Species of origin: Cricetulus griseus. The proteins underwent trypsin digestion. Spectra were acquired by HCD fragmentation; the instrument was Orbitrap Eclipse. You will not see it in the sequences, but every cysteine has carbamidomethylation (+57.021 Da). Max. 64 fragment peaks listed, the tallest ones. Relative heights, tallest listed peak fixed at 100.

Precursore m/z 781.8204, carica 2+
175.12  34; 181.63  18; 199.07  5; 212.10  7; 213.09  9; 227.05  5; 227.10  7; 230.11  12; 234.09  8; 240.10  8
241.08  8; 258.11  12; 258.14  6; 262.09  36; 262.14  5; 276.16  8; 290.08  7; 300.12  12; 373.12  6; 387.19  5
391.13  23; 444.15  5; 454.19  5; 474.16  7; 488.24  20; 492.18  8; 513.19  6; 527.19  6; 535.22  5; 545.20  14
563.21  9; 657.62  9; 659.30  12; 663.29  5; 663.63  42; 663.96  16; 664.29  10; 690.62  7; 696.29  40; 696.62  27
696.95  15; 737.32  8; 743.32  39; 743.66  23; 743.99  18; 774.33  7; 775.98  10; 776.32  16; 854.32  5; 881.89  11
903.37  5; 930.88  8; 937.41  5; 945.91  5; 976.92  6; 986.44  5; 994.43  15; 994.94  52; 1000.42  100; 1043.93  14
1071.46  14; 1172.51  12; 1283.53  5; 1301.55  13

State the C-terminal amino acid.
Lysine (K).

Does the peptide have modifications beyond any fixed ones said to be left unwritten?
No modifications to list.

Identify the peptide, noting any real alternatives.
TCETAPEDGNPEDK
Reliability: 99%

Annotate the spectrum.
{"262.14": "y(2)", "488.24": "y(4)", "659.30": "y(6)", "774.33": "y(7)", "903.37": "y(8)", "1000.42": "y(9)", "1071.46": "y(10)", "1172.51": "y(11)", "1301.55": "y(12)", "262.09": "b(2)", "391.13": "b(3)", "492.18": "b(4)", "563.21": "b(5)", "1283.53": "y(12)-H2O", "373.12": "b(3)-H2O", "474.16": "b(4)-H2O", "545.20": "b(5)-H2O", "234.09": "a(2)", "535.22": "a(5)", "513.19": "PEDGN internal"}

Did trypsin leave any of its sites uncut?
Missed cleavages: none.

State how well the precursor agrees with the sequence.
With a calculated m/z of 781.8174, the error comes to +3.8 ppm.

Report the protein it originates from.
A-kinase anchor protein 8 (H671_5g15142, A0A061HZM1), residues 1271 to 1284; it is shared, with other genes numbering 1.